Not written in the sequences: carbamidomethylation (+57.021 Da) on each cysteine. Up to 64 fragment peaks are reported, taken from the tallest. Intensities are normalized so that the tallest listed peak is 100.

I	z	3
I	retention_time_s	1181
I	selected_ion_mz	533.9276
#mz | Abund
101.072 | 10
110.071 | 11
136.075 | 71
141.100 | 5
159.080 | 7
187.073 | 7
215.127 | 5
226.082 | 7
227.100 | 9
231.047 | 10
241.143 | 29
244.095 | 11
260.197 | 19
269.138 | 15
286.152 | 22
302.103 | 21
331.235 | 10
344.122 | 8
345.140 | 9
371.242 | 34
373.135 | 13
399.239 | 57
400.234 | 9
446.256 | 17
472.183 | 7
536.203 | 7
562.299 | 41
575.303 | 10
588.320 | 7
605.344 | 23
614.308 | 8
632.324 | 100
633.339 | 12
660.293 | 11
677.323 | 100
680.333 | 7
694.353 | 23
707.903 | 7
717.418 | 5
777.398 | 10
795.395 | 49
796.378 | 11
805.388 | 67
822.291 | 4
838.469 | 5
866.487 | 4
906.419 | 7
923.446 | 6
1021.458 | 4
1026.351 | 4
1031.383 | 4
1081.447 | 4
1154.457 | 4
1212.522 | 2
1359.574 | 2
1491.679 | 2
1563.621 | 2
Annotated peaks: {"260.197": "y2", "331.235": "y3", "446.256": "y4", "575.303": "y5", "632.324": "y6", "795.395": "y7", "923.446": "y8", "286.152": "b2", "399.239": "b3", "562.299": "b4", "677.323": "b5", "805.388": "b6", "614.308": "y6-H2O", "906.419": "y8-NH3", "1021.458": "y9-NH3", "660.293": "b5-NH3", "371.242": "a3", "187.073": "internal GE", "244.095": "internal DQ", "373.135": "internal GEDA", "101.072": "immonium Q", "136.075": "immonium Y"}
What it could be:
#1 REIYDQYGEDALK | 0.90
#2 REIYDQYGEDAIK | 0.10
Mods: none
Elemental formula: C70H106N18O25
Precursor mass error: +2.1 ppm
Matched intensity: 69%
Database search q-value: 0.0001
Precursor neutral mass: 1598.761 Da
Order not shown by the fragments: R1-E2, L12-K13

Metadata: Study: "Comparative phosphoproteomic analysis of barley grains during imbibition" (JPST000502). Conditions of this sample: organism: Hordeum vulgare; strain: Golden Promise; material: embryo; extract: phosphopeptide enrichment (HAMMOC, titania). The digesting enzyme was trypsin. MS/MS acquired on TripleTOF 5600.